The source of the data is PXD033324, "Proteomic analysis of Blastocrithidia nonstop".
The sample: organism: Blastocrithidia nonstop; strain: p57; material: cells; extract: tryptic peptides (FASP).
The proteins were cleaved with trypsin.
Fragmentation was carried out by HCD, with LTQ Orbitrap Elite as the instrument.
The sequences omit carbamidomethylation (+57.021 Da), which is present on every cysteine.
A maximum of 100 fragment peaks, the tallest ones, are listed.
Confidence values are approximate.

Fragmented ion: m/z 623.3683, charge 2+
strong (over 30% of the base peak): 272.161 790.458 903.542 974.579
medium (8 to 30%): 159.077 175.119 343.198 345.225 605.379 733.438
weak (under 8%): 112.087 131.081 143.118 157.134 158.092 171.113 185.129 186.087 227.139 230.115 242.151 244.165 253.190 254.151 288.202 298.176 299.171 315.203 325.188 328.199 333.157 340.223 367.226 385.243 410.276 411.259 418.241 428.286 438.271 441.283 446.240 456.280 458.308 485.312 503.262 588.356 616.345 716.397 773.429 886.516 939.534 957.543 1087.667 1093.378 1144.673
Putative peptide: TGLALGQFIGIR
Match probability: 99%
Modified residues: none; Molecular formula: C57H96N16O15; Calculated monoisotopic mass: 1244.7241 Da; Precursor error: -1.7 ppm; Share of listed intensity explained: 93%; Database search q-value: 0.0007; Neutral mass: 1244.722 Da; Order not fixed by the main ion series: T1-G2
Fragment ions: 112.09 = R-NH3 immonium | 131.08 = a2 | 143.12 = int. GL-CO | 157.13 = int. LA-CO | 158.09 = y1-NH3 | 159.08 = b2 | 171.11 = int. GL | 175.12 = y1 | 185.13 = int. LA | 186.09 = int. GQ | 242.15 = int. GLA | 244.17 = a3 | 254.15 = b3-H2O | 272.16 = b3 | 288.20 = y2 | 299.17 = int. LGQ | 315.20 = a4 | 325.19 = b4-H2O | 328.20 = y3-NH3 | 333.16 = int. GQF | 343.20 = b4 | 345.23 = y3 | 367.23 = y6(2+) | 428.29 = a5 | 438.27 = b5-H2O | 441.28 = y4-NH3 | 446.24 = int. LGQF | 456.28 = b5 | 458.31 = y4 | 588.36 = y5-NH3 | 605.38 = y5 | 733.44 = y6 | 773.43 = y7-NH3 | 790.46 = y7 | 886.52 = y8-NH3 | 903.54 = y8 | 957.54 = y9-NH3 | 974.58 = y9 | 1087.67 = y10